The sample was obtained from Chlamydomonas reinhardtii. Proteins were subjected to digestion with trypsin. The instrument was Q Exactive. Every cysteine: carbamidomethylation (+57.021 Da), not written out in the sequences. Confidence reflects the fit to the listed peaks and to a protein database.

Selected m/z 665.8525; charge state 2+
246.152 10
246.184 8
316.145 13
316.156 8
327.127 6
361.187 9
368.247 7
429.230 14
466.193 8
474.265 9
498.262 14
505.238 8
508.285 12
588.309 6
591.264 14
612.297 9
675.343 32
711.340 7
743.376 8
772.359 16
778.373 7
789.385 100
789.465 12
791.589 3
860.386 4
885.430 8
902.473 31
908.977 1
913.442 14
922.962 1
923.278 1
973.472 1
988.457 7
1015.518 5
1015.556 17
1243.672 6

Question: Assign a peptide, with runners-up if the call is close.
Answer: SDILLNSNLDAR [0.99]

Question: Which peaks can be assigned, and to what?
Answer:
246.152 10 y2
246.184 8 ?
316.145 13 b3
316.156 8 ?
327.127 6 ?
361.187 9 y3
368.247 7 ?
429.230 14 b4
466.193 8 ?
474.265 9 y4
498.262 14 ?
505.238 8 ?
508.285 12 y9^2
588.309 6 y5
591.264 14 ?
612.297 9 ?
675.343 32 y6
711.340 7 ?
743.376 8 ?
772.359 16 y7-17
778.373 7 ?
789.385 100 y7
789.465 12 ?
791.589 3 ?
860.386 4 ?
885.430 8 y8-17
902.473 31 y8
908.977 1 ?
913.442 14 ?
922.962 1 ?
923.278 1 ?
973.472 1 ?
988.457 7 ?
1015.518 5 ?
1015.556 17 y9
1243.672 6 y11

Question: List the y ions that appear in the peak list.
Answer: y2, y3, y4, y5, y6, y7, y8, y9 and y11.

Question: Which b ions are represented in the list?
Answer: b3 and b4.